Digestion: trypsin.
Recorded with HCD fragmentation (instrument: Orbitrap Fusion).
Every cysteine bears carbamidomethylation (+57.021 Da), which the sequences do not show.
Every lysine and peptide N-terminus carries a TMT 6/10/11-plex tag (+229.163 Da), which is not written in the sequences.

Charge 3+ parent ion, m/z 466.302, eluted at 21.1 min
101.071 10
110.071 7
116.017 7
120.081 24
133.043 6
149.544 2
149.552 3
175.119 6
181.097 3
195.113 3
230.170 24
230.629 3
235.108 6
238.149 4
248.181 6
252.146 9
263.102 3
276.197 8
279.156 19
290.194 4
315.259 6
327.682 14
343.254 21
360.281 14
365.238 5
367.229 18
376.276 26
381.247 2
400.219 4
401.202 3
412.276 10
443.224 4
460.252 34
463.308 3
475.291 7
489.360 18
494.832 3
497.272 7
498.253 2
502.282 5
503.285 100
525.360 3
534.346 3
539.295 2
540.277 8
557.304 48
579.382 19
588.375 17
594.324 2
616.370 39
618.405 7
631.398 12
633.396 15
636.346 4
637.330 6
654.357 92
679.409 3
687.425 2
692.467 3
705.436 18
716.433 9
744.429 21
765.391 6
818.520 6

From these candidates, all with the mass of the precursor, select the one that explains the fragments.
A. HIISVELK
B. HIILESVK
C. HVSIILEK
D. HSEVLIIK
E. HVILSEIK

Answer: E (HVILSEIK). Matched b and y ions stand at 4 for A, 2 for B, 3 for C, 3 for D and 9 for E.

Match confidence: almost certain, 99%
Peak labels:
376.276 y1
489.360 y2
618.405 y3
705.436 y4
818.520 y5
367.229 b1
579.382 b3
290.194 b3^2+
692.467 b4
687.425 y4-H2O
381.247 b5-H2O^2+
110.071 H immonium
230.170 cleaved tag
Looks chimeric with: ICLQPPPTSR (3+), giving y1 175.119, y4 460.252, b2 503.285, y5 557.304, b3 616.370, y6 654.357, b4 744.429